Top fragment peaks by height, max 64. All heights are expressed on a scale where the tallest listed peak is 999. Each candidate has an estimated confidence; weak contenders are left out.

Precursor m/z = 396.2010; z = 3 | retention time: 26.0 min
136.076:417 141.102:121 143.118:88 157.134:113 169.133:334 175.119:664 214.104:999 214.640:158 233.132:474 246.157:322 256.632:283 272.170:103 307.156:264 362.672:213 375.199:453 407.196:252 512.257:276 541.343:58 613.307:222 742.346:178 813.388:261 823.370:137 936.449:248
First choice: M(+15.99)ILAETHEAR (0.99)
Modifications: oxidation on M1; Calculated monoisotopic mass: 1185.5812 Da; Precursor error: -0.0 ppm; Explained intensity: 58%; Backbone bonds with an ion: 7 of 9; Residues the ladder does not order: M1-L3
Labelled peaks:
| m/z | ion |
|---|---|
| 175.12 | y1 |
| 233.13 | a2 |
| 246.16 | y2 |
| 256.63 | y4²⁺ |
| 307.16 | y5²⁺ |
| 362.67 | y6-H2O²⁺ |
| 375.20 | y3 |
| 407.20 | y7²⁺ |
| 512.26 | y4 |
| 613.31 | y5 |
| 742.35 | y6 |
| 813.39 | y7 |

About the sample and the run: Conditions of this sample: organism: Homo sapiens (ancient); material: dental calculus; extract: demineralized, SP3 protein extraction. The digesting enzyme was trypsin. Measured on Q Exactive.